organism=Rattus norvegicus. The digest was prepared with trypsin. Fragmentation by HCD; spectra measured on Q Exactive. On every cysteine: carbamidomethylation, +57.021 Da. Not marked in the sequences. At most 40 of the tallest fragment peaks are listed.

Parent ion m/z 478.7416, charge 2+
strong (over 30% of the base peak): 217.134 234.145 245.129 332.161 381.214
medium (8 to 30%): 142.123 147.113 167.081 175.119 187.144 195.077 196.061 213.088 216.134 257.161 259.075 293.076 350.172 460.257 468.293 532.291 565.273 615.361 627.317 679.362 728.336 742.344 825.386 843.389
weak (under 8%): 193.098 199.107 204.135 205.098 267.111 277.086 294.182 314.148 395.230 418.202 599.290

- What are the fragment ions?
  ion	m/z
y(1)+	147.11
a(2)+	187.14
y(2)+	294.18
y(3)+	395.23
y(5)+	627.32
y(6)+	742.34
y(7)-H2O+	825.39
y(7)+	843.39

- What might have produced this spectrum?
  LTDTMTFK
Assignment confidence: 0.99